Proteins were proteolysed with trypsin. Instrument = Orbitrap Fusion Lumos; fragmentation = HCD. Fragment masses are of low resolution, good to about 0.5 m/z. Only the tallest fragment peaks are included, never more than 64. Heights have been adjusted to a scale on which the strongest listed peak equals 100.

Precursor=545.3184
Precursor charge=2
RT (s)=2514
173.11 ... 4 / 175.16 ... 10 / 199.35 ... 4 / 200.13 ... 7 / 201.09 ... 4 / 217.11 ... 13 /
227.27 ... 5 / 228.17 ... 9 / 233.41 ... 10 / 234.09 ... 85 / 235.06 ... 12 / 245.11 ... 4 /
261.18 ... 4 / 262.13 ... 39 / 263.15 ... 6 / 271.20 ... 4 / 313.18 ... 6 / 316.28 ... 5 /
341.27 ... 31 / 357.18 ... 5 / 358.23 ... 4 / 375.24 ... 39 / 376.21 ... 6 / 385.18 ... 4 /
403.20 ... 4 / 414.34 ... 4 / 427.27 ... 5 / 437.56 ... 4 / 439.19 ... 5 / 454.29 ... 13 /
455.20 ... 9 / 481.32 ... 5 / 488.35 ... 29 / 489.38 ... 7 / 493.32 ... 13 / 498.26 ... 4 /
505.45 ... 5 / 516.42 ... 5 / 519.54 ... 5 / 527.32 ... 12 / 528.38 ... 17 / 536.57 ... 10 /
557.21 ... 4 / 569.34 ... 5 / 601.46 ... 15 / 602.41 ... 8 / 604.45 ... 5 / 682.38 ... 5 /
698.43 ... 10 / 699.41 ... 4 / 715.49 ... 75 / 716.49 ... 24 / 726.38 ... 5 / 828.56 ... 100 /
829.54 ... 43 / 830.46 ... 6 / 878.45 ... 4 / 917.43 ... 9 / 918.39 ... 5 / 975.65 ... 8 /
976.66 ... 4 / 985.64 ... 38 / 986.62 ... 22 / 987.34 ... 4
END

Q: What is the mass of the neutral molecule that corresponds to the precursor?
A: 1088.622 Da. Working: subtract the proton mass 1.00728 from the m/z, then multiply by 2.

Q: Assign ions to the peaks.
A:
- 488.35: y4
- 601.46: y5
- 715.49: y6
- 828.56: y7
- 975.65: y8
- 602.41: b5
- 234.09: a2
- 262.13: y2 or b2
- 375.24: y3 or b3
- 698.43: b6-NH3 or y6-NH3
- 536.57: precursor-H2O²⁺
- 716.49: y6+i
- 829.54: y7+i
- 976.66: y8+i

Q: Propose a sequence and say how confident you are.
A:
* NFLNILLDK, probability 99%